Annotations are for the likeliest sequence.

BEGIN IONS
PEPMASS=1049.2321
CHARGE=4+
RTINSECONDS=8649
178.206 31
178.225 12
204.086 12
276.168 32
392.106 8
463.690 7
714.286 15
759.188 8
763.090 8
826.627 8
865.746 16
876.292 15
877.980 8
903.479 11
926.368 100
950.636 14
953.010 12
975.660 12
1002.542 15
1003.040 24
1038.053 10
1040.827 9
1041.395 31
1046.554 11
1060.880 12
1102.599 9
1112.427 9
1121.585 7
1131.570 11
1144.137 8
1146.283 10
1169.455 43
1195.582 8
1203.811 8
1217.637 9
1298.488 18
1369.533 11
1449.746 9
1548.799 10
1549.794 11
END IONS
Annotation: {"714.286": "y_5+", "926.368": "y_7+", "463.690": "y_7++", "1041.395": "y_8+", "1112.427": "y_9+", "1169.455": "y_10+", "1298.488": "y_11+", "1369.533": "y_12+", "276.168": "b_2+", "1121.585": "b_10+", "1449.746": "b_13+", "1548.799": "b_14+", "903.479": "b_16++", "953.010": "b_17++", "1002.542": "b_18++", "1102.599": "b_20++", "1217.637": "b_22++", "1144.137": "b_21-H2O++", "392.106": "int. AC(cam)C(cam)", "1003.040": "b_18++ isotope", "1549.794": "b_14+ isotope"}
Matches: {"KFPSGTFEQVSQLVKEVVSLTEAC(cam)C(cam)AEGADPDC(cam)YDTR": "90%"}
Calculated mass: 4192.9028 Da
Mass error: -0.8 ppm
Intensity explained: 64%
Bond coverage: 16 of 36
Order not shown by the fragments: K1-F2, P3-V10, S11-L13, K15-E16, S19-L20, T21-E22, A23-C25, P31-D32, C33-R37

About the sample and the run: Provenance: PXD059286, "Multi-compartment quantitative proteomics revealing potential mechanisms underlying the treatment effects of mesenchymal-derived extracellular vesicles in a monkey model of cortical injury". The sample was sourced from Macaca mulatta. Sample details: material: depleted plasma; health: cortical injury of primary motor cortex; time: 14 days after injury (before second infusion). Proteolytic enzyme: trypsin. Acquisition: HCD on Orbitrap Fusion Lumos.